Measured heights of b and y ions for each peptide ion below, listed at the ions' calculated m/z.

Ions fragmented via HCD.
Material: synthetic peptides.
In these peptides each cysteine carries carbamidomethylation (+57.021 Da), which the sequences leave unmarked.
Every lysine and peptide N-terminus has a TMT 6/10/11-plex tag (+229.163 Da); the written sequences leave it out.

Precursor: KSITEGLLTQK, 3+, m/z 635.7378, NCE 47
[294.218, 140](b(1)^2) [337.734, 450](b(2)^2)
[376.276, 649](y(1)) [394.276, 240](b(3)^2)
[444.800, 280](b(4)^2) [504.334, 360](y(2))
[509.321, 609](b(5)^2) [537.832, 999](b(6)^2)
[587.428, 210](b(1)) [594.374, 180](b(7)^2)
[605.382, 519](y(3)) [650.916, 20](b(8)^2)
[674.460, 160](b(2)) [701.440, 20](b(9)^2)
[718.466, 180](y(4)) [787.544, 80](b(3))
[831.550, 40](y(5)) [888.572, 120](y(6))
[1017.614, 110](y(7)) [1074.656, 180](b(6))
[1118.662, 20](y(8)) [1187.740, 40](b(7))
[1300.824, 20](b(8))

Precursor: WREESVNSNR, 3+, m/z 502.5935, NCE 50
[175.119, 999](y(1)) [286.679, 180](b(2)^2)
[289.162, 110](y(2)) [351.200, 90](b(3)^2)
[376.194, 220](y(3)) [415.722, 300](b(4)^2)
[416.250, 330](b(1)) [459.238, 260](b(5)^2)
[490.237, 390](y(4)) [508.772, 30](b(6)^2)
[565.793, 70](b(7)^2) [572.351, 30](b(2))
[589.305, 150](y(5)) [676.337, 240](y(6))
[701.393, 20](b(3)) [805.380, 110](y(7))
[830.436, 80](b(4)) [934.422, 120](y(8))
[1130.579, 10](b(7))

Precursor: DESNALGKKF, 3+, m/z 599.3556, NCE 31
[166.086, 50](y(1)) [345.197, 766](b(1))
[440.805, 183](y(3)^2) [469.315, 849](y(4)^2)
[474.240, 533](b(2)) [523.344, 416](y(2))
[525.857, 466](y(5)^2) [561.272, 166](b(3))
[561.376, 533](y(6)^2) [618.397, 283](y(7)^2)
[637.361, 500](b(8)^2) [661.913, 832](y(8)^2)
[675.315, 433](b(4)) [726.435, 999](y(9)^2)
[746.352, 450](b(5)) [859.436, 283](b(6))
[937.624, 383](y(4)) [1050.708, 100](y(5))

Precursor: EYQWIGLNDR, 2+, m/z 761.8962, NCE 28
[175.119, 999](y(1)) [290.146, 24](y(2))
[359.213, 500](b(1)) [404.189, 24](y(3))
[517.273, 48](y(4)) [522.276, 190](b(2))
[574.294, 285](y(5)) [650.335, 380](b(3))
[687.378, 166](y(6)) [836.414, 333](b(4))
[873.458, 190](y(7)) [949.498, 404](b(5))
[1001.516, 143](y(8)) [1006.520, 166](b(6))
[1119.604, 95](b(7)) [1164.580, 285](y(9))
[1233.646, 24](b(8)) [1348.673, 428](b(9))

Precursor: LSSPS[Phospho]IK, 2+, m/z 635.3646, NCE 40
[343.254, 909](b(1)) [376.276, 999](y(1))
[430.286, 569](b(2)) [489.360, 330](y(2))
[614.371, 50](b(4))

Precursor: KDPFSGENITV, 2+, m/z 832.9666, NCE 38
[118.086, 10](y(1)) [219.134, 100](y(2))
[517.308, 90](b(5)^2) [545.818, 120](b(6)^2)
[587.428, 70](b(1)) [610.340, 519](b(7)^2)
[667.361, 999](b(8)^2) [702.455, 340](b(2))
[723.903, 90](b(9)^2) [774.427, 20](b(10)^2)
[946.576, 20](b(4)) [1033.608, 10](b(5))
[1090.630, 10](b(6)) [1219.672, 30](b(7))
[1333.715, 60](b(8))

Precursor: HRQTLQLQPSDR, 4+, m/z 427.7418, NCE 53
[175.119, 999](y(1)) [184.118, 20](b(1)^2)
[237.619, 20](y(4)^2) [262.169, 380](b(2)^2)
[290.146, 90](y(2)) [326.198, 200](b(3)^2)
[367.229, 250](b(1)) [376.722, 360](b(4)^2)
[377.178, 260](y(3)) [433.264, 120](b(5)^2)
[474.231, 559](y(4)) [497.293, 80](b(6)^2)
[523.330, 80](b(2)) [651.389, 20](b(3))
[752.436, 40](b(4)) [865.521, 30](b(5))

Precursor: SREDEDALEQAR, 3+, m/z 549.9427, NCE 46
[175.119, 539](y(1)) [237.155, 120](b(2)^2)
[246.156, 140](y(2)) [301.677, 60](b(3)^2)
[317.202, 60](b(1)) [359.190, 559](b(4)^2)
[374.215, 250](y(3)) [423.711, 100](b(5)^2)
[473.303, 10](b(2)) [481.225, 999](b(6)^2)
[503.257, 270](y(4)) [516.743, 340](b(7)^2)
[573.285, 130](b(8)^2) [602.346, 20](b(3))
[616.341, 170](y(5)) [637.807, 90](b(9)^2)
[687.378, 310](y(6)) [701.836, 10](b(10)^2)
[717.373, 50](b(4)) [802.405, 100](y(7))
[846.415, 20](b(5)) [931.448, 80](y(8))
[961.442, 180](b(6)) [1032.479, 90](b(7))
[1046.475, 40](y(9)) [1145.564, 10](b(8))
[1175.517, 20](y(10)) [1274.606, 10](b(9))

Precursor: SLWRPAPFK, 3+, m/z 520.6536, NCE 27
[310.702, 260](y(3)^2) [317.202, 50](b(1))
[376.276, 90](y(1)) [386.737, 999](b(4)^2)
[394.747, 70](y(5)^2) [430.286, 100](b(2))
[470.782, 140](b(6)^2) [523.344, 50](y(2))
[565.837, 60](y(7)^2) [592.843, 30](b(8)^2)
[616.366, 60](b(3)) [620.397, 400](y(3))
[622.379, 50](y(8)^2) [691.434, 20](y(4))
[788.487, 280](y(5))